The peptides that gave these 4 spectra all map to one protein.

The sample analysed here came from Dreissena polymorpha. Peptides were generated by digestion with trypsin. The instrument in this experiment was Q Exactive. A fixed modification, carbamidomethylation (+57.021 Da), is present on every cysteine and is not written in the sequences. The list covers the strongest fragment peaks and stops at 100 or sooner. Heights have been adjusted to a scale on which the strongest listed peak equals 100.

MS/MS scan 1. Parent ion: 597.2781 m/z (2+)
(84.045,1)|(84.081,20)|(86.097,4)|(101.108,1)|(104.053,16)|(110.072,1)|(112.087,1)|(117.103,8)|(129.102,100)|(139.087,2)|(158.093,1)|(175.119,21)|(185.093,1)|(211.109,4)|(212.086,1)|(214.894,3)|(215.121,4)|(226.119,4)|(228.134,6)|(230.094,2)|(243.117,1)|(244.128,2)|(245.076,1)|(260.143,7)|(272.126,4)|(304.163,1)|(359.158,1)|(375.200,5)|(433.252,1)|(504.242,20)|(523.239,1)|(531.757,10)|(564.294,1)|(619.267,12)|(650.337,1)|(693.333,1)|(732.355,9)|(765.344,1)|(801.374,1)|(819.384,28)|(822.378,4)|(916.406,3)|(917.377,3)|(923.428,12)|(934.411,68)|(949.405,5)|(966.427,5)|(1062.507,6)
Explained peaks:
175.12 → y1 +R
304.16 → y2 +E
375.20 → y3 +A
504.24 → y4 +E
619.27 → y5 +D
732.36 → y6 +L
819.38 → y7 +S
934.41 → y8 +D
1062.51 → y9 +K
531.76 → y9++
260.14 → b2 +MK
158.09 → y1-NH3
801.37 → y7-H2O
916.41 → y8-H2O
917.38 → y8-NH3
523.24 → y9-NH3++
243.12 → b2-NH3
244.13 → int(KD)
245.08 → int(DE)
84.05 → immonium E-H2O
84.08 → immonium K-NH3
86.10 → immonium L/I
101.11 → immonium K
104.05 → immonium M
112.09 → immonium R-NH3
Best match: MKDSLDEAER [99%]

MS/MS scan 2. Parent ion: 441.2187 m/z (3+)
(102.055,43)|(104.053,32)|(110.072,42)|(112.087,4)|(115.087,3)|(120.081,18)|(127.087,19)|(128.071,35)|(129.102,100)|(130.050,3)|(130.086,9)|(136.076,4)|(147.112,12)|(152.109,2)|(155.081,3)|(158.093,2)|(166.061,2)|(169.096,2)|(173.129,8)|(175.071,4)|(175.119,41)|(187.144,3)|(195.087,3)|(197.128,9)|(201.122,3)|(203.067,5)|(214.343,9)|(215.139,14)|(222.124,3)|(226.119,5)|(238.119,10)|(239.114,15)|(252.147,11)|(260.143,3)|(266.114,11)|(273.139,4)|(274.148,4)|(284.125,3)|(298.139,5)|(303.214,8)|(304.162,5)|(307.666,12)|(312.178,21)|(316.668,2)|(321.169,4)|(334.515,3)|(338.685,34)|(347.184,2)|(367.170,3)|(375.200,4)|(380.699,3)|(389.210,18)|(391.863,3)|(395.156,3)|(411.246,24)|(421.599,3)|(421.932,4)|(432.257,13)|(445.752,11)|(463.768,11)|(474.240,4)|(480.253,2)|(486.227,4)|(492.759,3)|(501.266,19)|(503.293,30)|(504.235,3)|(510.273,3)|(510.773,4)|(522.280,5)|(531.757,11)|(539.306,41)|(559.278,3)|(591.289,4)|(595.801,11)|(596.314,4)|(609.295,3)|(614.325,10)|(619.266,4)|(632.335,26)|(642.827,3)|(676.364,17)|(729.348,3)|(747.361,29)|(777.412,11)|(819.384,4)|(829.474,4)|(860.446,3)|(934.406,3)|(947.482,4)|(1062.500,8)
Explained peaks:
147.11 → y1 +K
303.21 → y2 +R
152.11 → y2++
432.26 → y3 +E
503.29 → y4 +A
252.15 → y4++
632.34 → y5 +E
316.67 → y5++
747.36 → y6 +D
860.45 → y7 +L
947.48 → y8 +S
474.24 → y8++
1062.50 → y9 +D
531.76 → y9++
595.80 → y10++ +K
260.14 → b2 +MK
129.10 → y1-H2O
130.09 → y1-NH3
614.33 → y5-H2O
307.67 → y5-H2O++
729.35 → y6-H2O
486.23 → int(EAER)
102.06 → immonium E
104.05 → immonium M
112.09 → immonium R-NH3
Best match: MKDSLDEAERK [99%]

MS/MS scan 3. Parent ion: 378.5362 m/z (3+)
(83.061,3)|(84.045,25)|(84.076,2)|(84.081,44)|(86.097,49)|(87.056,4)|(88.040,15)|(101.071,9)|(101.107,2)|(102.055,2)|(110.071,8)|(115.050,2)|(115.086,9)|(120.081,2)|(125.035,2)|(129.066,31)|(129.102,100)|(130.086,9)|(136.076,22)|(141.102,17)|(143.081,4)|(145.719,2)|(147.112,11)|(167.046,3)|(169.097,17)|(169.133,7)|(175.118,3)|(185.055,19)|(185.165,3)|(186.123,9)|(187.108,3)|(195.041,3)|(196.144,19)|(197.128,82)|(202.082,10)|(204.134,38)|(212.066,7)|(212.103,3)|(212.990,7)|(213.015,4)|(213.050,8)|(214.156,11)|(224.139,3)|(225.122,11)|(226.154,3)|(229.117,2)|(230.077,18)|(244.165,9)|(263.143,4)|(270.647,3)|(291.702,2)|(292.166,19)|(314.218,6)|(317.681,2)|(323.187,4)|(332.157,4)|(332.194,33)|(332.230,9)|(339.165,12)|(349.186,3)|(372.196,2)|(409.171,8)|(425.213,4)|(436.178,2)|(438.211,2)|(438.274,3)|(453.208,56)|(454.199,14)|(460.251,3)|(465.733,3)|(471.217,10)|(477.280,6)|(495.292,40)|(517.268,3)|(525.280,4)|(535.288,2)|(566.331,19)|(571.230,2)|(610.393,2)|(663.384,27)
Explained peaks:
147.11 → y1 +K
204.13 → y2 +G
332.23 → y3 +K
495.29 → y4 +Y
566.33 → y5 +A
663.38 → y6 +P
332.19 → y6++
471.22 → b4
465.73 → b8++
129.10 → y1-H2O
130.09 → y1-NH3
186.12 → y2-H2O
187.11 → y2-NH3
314.22 → y3-H2O
477.28 → y4-H2O
438.21 → y8-NH3++
224.14 → b2-H2O
225.12 → b2-NH3
339.17 → b3-H2O
453.21 → b4-H2O
454.20 → b4-NH3
101.07 → a1
214.16 → a2
349.19 → int(YKG)
84.05 → immonium Q-NH3
84.08 → immonium K-NH3
86.10 → immonium L/I
87.06 → immonium N
88.04 → immonium D
101.11 → immonium K
136.08 → immonium Y
Best match: QIDNPAYKGK [99%]

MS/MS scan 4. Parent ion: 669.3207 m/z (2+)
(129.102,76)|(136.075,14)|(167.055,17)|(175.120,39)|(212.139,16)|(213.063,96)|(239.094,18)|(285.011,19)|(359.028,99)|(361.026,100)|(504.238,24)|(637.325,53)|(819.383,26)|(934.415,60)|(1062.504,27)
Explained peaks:
175.12 → y1 +R
504.24 → y4 +EAE
819.38 → y7 +SLD
934.42 → y8 +D
1062.50 → y9 +K
212.14 → b2-CH4SO
637.33 → parent-CH4SO++
Best match: KM(+15.99)KDSLDEAER [99%]

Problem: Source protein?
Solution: Calreticulin (DPMN_030533, A0A9D4RI67).

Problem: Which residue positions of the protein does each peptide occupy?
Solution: QIDNPAYKGK (280-289), KMKDSLDEAER (357-367), MKDSLDEAER (358-367), MKDSLDEAERK (358-368).

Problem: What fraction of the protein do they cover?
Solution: 5% of the sequence (22 out of 416 residues).